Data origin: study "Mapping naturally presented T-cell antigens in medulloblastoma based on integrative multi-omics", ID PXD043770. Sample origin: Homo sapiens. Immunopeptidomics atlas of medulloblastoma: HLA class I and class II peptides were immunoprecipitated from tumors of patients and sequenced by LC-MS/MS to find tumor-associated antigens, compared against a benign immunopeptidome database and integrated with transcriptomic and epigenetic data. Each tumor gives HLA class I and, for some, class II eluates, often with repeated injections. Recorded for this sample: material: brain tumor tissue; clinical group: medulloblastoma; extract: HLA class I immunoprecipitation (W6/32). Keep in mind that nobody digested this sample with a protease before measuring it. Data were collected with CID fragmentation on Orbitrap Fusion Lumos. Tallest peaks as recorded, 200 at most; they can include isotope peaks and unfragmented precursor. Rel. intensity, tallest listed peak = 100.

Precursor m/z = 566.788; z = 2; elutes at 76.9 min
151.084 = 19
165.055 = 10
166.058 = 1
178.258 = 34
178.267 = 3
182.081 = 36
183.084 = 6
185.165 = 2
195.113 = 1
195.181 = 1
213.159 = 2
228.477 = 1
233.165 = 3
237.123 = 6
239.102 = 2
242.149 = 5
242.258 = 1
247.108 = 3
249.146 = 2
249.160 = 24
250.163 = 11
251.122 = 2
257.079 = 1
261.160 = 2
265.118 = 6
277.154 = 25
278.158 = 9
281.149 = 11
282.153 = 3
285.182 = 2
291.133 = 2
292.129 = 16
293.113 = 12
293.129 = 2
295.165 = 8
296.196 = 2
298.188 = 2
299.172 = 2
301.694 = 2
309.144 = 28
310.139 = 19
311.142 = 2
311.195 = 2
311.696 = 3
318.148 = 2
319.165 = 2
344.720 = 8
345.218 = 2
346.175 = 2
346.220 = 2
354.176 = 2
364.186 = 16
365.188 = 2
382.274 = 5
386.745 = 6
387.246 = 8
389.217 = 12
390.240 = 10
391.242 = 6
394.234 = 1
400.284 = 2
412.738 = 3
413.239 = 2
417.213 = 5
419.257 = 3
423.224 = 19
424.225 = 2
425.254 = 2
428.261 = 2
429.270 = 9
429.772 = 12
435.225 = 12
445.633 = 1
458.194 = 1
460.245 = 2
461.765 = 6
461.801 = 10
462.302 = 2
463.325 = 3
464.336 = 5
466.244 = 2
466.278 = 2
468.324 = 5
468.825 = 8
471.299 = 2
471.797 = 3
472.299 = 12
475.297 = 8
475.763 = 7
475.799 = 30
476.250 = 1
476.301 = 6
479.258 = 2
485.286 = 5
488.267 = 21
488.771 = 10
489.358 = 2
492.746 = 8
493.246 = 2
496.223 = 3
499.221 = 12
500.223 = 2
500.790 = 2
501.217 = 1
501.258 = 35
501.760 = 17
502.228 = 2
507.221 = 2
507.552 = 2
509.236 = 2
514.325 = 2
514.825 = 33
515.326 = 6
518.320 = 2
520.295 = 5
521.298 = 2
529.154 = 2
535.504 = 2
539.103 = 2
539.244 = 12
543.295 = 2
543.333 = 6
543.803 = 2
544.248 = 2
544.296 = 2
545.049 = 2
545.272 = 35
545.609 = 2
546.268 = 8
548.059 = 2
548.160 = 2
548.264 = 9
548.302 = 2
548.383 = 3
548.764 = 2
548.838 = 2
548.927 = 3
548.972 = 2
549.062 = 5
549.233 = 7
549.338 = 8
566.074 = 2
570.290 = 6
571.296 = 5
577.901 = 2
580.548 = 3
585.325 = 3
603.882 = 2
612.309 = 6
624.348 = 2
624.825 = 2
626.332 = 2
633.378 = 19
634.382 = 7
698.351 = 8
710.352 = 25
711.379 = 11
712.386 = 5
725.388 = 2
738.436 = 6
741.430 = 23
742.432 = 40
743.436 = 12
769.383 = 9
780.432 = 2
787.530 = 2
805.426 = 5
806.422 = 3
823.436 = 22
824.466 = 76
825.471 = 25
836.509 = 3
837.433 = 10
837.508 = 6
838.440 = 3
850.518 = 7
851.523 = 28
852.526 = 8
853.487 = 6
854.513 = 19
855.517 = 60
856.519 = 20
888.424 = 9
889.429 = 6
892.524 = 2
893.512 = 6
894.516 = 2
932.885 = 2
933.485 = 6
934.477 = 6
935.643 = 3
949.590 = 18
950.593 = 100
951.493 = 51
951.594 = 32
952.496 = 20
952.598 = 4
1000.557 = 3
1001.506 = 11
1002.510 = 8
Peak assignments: {"182.081": "y1 +Y", "310.139": "y2 +Q", "423.224": "y3 +L", "570.290": "y4 +F", "698.351": "y5 +Q", "769.383": "y6 +A", "265.118": "b2 +TY", "364.186": "b3 +V", "435.225": "b4 +A", "710.352": "b6 +QF", "823.436": "b7 +L", "951.493": "b8 +Q", "292.129": "y2-H2O", "293.113": "y2-NH3", "247.108": "b2-H2O", "346.175": "b3-H2O", "417.213": "b4-H2O", "545.272": "b5-H2O", "805.426": "b7-H2O", "933.485": "b8-H2O", "934.477": "b8-NH3", "237.123": "a2", "299.172": "int(VAQ)", "389.217": "int(QFL)", "183.084": "y1 isotope", "293.129": "y2-H2O isotope", "311.142": "y2 isotope", "365.188": "b3 isotope", "424.225": "y3 isotope", "806.422": "b7-H2O isotope", "952.496": "b8 isotope"}
Candidates: {"TYVAQFLQY": "almost certain"}
Chemical formula: C55H77N11O15
Theoretical neutral mass: 1131.5601 Da
Share of listed intensity explained: 22%
Bond coverage: 7 of 8
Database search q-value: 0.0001
Organism: Homo sapiens
Neutral mass: 1131.561 Da
Stretches of unproven order: T1-Y2
Likely also present: YLLPHILVY [z=2] - b2 277.154, y2 281.149, b3 390.240, y3 394.234, b5 624.348, y6 741.430, b7 850.518, y7 854.513, b8 949.590